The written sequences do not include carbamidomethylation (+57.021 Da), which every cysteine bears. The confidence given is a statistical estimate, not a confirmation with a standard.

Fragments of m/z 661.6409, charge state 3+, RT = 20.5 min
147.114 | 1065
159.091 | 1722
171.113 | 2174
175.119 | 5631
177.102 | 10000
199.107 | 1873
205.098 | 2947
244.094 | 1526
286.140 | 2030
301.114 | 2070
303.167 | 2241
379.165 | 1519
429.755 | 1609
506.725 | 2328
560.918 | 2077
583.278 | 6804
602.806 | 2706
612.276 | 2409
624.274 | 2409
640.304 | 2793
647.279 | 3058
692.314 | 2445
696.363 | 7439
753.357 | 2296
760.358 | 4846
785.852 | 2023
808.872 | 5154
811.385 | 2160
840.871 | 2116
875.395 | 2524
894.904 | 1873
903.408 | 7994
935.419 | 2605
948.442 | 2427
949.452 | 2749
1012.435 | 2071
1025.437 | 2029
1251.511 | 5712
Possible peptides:
  IGDQWDKQHDLGHMM(ox)R 50%
  IGDQWDKQHDLGHM(ox)MR 50%
These differ only in where the modification sits.
Precursor neutral mass: 1981.901 Da
Peaks accounted for, taking the likeliest candidate: 175.119 y1; 647.279 y5; 760.358 y6; 875.395 y7; 1012.435 y8; 506.725 y8 2+; 692.314 y11 2+; 935.419 y15 2+; 171.113 b2; 286.140 b3; 612.276 b10 2+; 583.278 y5-CH4SO; 696.363 y6-CH4SO; 811.385 y7-CH4SO; 948.442 y8-CH4SO; 840.871 y13-NH3 2+; 903.408 y15-CH4SO 2+; 640.304 parent-CH4SO 3+; 301.114 internal GDQ; 159.091 Imm-W; 949.452 y8-CH4SO M+1

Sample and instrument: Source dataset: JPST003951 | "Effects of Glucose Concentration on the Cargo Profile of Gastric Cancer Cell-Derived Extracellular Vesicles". Source species: Mus musculus. The study asks how glucose availability shapes the cargo of extracellular vesicles released by gastric cancer cells. GAN-KP mouse gastric cancer cells were cultured in normal glucose, high glucose or long-term high glucose (a model of chronic diabetes), and EVs from the conditioned media were profiled by proteomics and transcriptomics. Digestion: trypsin. The spectra were recorded on Q Exactive.